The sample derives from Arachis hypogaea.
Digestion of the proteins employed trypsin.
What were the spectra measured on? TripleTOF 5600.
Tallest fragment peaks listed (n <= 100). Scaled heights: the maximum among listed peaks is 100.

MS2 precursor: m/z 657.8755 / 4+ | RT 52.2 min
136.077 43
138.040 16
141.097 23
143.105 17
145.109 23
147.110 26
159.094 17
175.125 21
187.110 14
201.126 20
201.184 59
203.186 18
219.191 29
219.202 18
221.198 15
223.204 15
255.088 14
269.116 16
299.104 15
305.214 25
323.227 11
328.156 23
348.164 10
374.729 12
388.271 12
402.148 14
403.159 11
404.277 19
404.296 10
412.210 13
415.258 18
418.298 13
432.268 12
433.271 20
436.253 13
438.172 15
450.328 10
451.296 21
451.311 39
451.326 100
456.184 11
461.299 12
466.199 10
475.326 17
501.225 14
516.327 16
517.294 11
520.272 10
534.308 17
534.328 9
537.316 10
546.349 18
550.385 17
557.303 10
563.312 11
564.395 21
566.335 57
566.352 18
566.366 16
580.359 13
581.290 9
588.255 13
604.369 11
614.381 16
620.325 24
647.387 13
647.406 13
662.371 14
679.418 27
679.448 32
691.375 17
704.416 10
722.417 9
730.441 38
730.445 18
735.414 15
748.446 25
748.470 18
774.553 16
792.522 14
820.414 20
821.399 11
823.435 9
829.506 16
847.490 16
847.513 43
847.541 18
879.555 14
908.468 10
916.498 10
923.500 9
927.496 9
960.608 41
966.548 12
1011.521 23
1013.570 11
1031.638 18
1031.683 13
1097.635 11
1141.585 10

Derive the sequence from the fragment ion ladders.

From precursor m/z 657.8755 and charge 4+, the neutral mass comes to 2627.473 Da.

Starting from water plus a proton (19.018), the y series reads from the C-terminus:
y1 451.311: +432.293 = K(+304.21)
y2 566.352: +115.041 = D
y3 679.418: +113.066 = L/I
y4 792.522: +113.104 = L/I
y5 879.555: +87.033 = S
y7 1097.635: +218.080 = a gap that could be A + M(+15.99), or M + S
What remains between the final y ion and the whole peptide (MH+)? 1530.85 = an open gap

The b series is read from the N-terminus and starts from a proton (1.007):
b1 433.271: +432.264 = Q with the terminal +304.21
b2 534.328: +101.057 = T
b3 647.406: +113.078 = L/I
b4 748.446: +101.040 = T
b5 847.513: +99.067 = V
b6 960.608: +113.095 = L/I
b7 1031.638: +71.030 = A

Between the cleavages of b 1031.638 and y 1097.635, by the precursor mass: 500.21 = an open gap

Together the steps give [iTRAQ8plex]-QTLTVLA{500.21}{218.080}SLLDK[iTRAQ8plex], with each open stretch written as its mass. Read L as L or I.

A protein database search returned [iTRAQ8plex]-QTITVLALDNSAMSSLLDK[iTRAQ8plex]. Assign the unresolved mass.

LDNSA weighs 500.223, for the gap of 500.21.
MS weighs 218.073, for the gap of 218.080.
Peptide mass: 2627.467 Da (calculated).

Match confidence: secure, 99%
Explained peaks:
451.31 → y1
566.35 → y2
679.42 → y3
792.52 → y4
879.56 → y5
1097.64 → y7
433.27 → b1
534.33 → b2
647.41 → b3
748.45 → b4
847.51 → b5
960.61 → b6
1031.64 → b7
517.29 → b2-NH3
730.44 → b4-H2O
829.51 → b5-H2O
305.21 → whole tag